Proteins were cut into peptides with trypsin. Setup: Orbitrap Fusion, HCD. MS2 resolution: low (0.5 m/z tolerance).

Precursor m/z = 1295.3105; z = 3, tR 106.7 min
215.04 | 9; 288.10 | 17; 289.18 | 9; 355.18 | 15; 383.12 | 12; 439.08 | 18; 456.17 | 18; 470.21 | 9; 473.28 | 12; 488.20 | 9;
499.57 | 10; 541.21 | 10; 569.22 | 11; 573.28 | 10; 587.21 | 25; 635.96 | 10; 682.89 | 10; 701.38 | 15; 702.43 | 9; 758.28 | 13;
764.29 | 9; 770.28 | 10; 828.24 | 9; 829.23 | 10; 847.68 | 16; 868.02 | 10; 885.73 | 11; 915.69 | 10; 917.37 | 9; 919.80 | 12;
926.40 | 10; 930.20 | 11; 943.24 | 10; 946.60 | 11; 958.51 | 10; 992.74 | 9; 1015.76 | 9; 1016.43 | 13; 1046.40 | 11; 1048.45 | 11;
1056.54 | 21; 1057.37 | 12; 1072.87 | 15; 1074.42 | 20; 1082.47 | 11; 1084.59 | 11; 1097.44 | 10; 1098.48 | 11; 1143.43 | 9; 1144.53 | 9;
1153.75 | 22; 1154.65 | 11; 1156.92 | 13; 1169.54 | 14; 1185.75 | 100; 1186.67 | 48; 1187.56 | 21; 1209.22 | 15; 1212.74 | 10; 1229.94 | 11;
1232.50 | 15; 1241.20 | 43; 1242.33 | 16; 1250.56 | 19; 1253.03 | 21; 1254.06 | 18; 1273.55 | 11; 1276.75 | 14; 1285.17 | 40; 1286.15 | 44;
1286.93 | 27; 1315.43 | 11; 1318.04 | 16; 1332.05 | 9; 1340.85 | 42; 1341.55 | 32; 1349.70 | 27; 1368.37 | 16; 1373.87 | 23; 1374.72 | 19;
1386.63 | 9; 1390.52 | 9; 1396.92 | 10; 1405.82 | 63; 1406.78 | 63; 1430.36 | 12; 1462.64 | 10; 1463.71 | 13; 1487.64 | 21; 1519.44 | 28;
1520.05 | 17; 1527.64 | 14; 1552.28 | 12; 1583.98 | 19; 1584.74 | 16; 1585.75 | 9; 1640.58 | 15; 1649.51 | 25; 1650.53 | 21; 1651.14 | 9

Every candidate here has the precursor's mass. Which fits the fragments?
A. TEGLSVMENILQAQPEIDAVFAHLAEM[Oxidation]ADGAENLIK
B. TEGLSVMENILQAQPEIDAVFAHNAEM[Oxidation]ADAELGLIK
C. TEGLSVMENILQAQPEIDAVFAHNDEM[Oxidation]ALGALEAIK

Option: C; peptide: TEGLSVMENILQAQPEIDAVFAHNDEM[Oxidation]ALGALEAIK. Compare the matched b and y ions: 22 for A, 22 for B and 25 for C.

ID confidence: firm
Peaks accounted for:
288.10,b3
383.12,b4-H2O
470.21,b5-H2O
488.20,b5
569.22,b6-H2O
573.28,y5
587.21,b6
701.38,y7
702.43,y7 M+1
829.23,b8-H2O
958.51,y18++
1074.42,b10
1143.43,b21++ or y11-H2O
1144.53,y11-NH3
1169.54,b11-H2O
1185.75,y22++
1276.75,y12 or y24-NH3++
1285.17,y24++
1315.43,b12
1386.63,b13
1390.52,y13
1405.82,y26++
1519.44,y28++
1527.64,y14
1583.98,y29++
1649.51,y30++